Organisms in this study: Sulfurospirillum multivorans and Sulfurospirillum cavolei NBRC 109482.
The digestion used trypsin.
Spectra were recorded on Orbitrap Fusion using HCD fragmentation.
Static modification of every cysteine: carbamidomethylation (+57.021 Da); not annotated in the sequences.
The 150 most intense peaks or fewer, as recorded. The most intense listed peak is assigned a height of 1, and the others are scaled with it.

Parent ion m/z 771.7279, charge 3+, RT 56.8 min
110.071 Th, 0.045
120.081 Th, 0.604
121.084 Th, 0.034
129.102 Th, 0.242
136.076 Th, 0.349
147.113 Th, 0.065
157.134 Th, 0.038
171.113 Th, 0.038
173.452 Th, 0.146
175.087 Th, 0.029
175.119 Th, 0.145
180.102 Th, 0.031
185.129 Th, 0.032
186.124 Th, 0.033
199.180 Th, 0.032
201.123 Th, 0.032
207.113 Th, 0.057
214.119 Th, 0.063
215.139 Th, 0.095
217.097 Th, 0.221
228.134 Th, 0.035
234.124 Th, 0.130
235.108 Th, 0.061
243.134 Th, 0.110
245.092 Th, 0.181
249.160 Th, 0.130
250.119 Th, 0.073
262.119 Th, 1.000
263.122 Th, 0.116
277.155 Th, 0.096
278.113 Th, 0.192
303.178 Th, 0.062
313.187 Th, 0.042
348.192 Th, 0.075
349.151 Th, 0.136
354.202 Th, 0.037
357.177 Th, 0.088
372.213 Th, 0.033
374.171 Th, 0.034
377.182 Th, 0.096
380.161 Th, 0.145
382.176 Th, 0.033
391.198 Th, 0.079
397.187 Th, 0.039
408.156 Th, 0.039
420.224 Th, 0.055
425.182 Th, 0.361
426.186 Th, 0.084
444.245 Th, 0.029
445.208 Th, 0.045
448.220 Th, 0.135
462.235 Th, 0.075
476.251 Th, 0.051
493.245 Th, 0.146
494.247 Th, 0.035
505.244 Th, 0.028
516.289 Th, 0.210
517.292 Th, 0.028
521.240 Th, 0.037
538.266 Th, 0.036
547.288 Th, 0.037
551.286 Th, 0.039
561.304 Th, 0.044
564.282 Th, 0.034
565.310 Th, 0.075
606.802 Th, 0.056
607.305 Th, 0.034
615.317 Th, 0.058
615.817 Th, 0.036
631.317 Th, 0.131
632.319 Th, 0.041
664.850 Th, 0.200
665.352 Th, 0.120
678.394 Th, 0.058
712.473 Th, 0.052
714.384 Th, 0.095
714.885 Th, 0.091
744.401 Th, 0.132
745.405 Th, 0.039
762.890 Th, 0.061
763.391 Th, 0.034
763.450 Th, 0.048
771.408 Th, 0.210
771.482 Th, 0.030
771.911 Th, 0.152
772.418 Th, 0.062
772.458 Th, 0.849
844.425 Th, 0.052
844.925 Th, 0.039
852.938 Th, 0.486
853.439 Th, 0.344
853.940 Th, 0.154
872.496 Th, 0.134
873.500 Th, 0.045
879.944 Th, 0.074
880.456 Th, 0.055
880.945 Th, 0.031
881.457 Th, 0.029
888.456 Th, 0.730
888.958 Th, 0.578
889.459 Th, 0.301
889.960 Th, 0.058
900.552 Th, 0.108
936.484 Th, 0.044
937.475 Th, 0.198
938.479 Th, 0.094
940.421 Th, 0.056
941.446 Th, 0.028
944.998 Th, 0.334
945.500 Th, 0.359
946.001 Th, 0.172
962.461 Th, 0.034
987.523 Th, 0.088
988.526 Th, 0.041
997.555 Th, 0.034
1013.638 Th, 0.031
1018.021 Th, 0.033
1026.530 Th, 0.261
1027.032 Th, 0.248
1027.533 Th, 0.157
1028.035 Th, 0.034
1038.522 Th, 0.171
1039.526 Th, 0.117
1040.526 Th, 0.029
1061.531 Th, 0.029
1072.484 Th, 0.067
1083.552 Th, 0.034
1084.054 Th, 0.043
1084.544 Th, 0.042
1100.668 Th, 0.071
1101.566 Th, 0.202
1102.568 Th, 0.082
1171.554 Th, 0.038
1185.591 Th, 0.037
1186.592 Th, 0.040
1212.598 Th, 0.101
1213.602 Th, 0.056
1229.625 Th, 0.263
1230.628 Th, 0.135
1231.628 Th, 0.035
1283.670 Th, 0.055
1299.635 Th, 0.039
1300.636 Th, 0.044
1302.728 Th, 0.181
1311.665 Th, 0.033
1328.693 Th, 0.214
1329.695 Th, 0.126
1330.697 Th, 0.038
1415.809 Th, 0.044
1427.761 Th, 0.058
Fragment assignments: y1 (175.119), y2 (303.178), y4 (516.289), y5 (631.317), y6 (744.401), y7 (872.496), y8 (987.523), y9 (1101.566), y9++ (551.286), y10 (1229.625), y10++ (615.317), y11 (1328.693), y11++ (664.850), y12 (1427.761), y12++ (714.384), y14++ (852.938), y15++ (888.456), y16++ (944.998), y17++ (1026.530), y18++ (1083.552), b2 (262.119), b3 (425.182), b4 (538.266), b10 (1212.598), y10-NH3++ (606.802), y11-NH3 (1311.665), y13-NH3++ (762.890), y14-NH3++ (844.425), y15-NH3++ (879.944), y16-NH3++ (936.484), y17-NH3++ (1018.021), b2-NH3 (245.092), b3-NH3 (408.156), b4-NH3 (521.240), a2 (234.124), a3 (397.187), LA-CO internal (157.134), LA internal (185.129), NV-CO internal (186.124), AY-CO internal (207.113), NV internal (214.119), VQ internal (228.134), AY internal (235.108), YL-CO internal (249.160), NY-CO internal (250.119), YL internal (277.155), NY internal (278.113), NVV internal (313.187), YLA internal (348.192), AYN internal (349.151), YNV internal (377.182), NYL internal (391.198), AYNV internal (448.220), NYLA internal (462.235), YNVV internal (476.251), imm F (120.081), imm Y (136.076), imm F 13C (121.084), b2 13C (263.122), b3 13C (426.186), y4 13C (517.292), y10-NH3++ 13C (607.305), y10++ 13C (615.817), y5 13C (632.319), y11++ 13C (665.352), y12++ 13C (714.885), y6 13C (745.405), y13-NH3++ 13C (763.391), y14-NH3++ 13C (844.925), y14++ 13C (853.439), y14++ 13C2 (853.940), y7 13C (873.500), y15++ 13C (888.958), y15++ 13C2 (889.459), y15++ 13C3 (889.960), y16++ 13C (945.500), y16++ 13C2 (946.001), y8 13C (988.526), y17++ 13C (1027.032), y17++ 13C2 (1027.533), y17++ 13C3 (1028.035), y18++ 13C (1084.054), y9 13C (1102.568), b10 13C (1213.602), y10 13C (1230.628), y10 13C2 (1231.628), y11 13C (1329.695), y11 13C2 (1330.697)
Candidate: FNYLAYNVVQNDKLDNVQR
Assignment confidence: near certain, 99%
Other contenders: none
Chemical formula: C103H157N29O32
Precursor mass error: +3.0 ppm
Explained intensity: 71%
Bond coverage: 16 of 18
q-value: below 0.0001
From protein: Lytic murein transglycosylase domain-containing protein (SMUL_0884, A0AA86AKD0)
Location: 193-211
Species: Sulfurospirillum multivorans
Observed mass: 2312.162 Da
Apparently also in the isolation window: LENFTGSDIGFVSR/2 at m/z 771.38, with b2 (243.134), b3 (357.177), y5 (565.310), y6 (678.394), y8 (880.456), y9 (937.475), y10 (1038.522), y11 (1185.591), y12 (1299.635)